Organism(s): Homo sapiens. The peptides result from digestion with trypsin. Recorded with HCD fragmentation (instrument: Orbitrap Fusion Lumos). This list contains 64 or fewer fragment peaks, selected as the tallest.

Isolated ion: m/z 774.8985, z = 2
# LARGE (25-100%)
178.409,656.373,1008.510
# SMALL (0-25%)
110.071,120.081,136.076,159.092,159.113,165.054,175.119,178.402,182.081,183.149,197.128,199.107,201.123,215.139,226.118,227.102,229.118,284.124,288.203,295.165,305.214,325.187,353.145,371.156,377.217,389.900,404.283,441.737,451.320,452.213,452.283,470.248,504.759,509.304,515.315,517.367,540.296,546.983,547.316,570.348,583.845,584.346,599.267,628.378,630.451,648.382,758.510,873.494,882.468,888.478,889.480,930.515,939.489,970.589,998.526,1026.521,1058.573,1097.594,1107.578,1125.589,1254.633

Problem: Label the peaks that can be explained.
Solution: y1 +Y = 182.081, y2 +L = 295.165, b1 +[TMTpro]-F = 452.283, b2 +G = 509.304, b3 +F = 656.373, b5 +PE = 882.468, b6 +G = 939.489, b7 +S = 1026.521, b8 +V = 1125.589, b9 +E = 1254.633, b7-H2O = 1008.510, b8-H2O = 1107.578, a3 = 628.378, a7 = 998.526, a8 = 1097.594, PE-CO internal = 199.107, VE-CO internal = 201.123, PE internal = 227.102, VE internal = 229.118, PEG internal = 284.124, PEGS internal = 371.156, PEGSVE internal = 599.267, immonium F = 120.081, immonium Y = 136.076, whole tag = 305.214

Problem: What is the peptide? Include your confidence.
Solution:
  [TMTpro]-FGFPEGSVELY (0.99)